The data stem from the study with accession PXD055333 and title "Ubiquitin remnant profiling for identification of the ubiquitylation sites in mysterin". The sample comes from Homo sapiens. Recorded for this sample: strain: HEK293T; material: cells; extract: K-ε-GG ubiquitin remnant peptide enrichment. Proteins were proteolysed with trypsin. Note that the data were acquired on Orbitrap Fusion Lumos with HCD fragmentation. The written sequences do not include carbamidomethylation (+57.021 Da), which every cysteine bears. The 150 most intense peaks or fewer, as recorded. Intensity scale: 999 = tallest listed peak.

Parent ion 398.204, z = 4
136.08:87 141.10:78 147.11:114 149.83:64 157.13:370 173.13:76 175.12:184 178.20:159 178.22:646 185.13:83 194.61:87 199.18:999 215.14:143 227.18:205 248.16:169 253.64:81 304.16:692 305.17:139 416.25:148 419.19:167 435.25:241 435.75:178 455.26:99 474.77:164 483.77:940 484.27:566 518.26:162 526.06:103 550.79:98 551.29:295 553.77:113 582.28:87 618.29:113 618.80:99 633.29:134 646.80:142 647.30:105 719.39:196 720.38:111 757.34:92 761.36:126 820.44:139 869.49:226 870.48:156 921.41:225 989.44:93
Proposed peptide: ALLEK[+114.0429]CKDVDER
Confidence: highly likely
Alternative assignments: ALLEKCK[+114.0429]DVDER (less likely)
The site of the modification is ambiguous.
Theoretical neutral mass: 1588.7879 Da
Bond coverage: 10 of 11
Source protein: Kinase D-interacting substrate of 220 kDa (KIDINS220, Q9ULH0)
Protein positions: 23-34
Species: Homo sapiens
Peak identities, assuming the first: 157.13 [a2] | 175.12 [y1] | 185.13 [b2] | 304.16 [y2] | 305.17 [y2 13C] | 419.19 [y3] | 518.26 [y4] | 582.28 [y8++] | 633.29 [y5] | 646.80 [y9++] | 647.30 [y9++ 13C] | 761.36 [y6] | 921.41 [y7]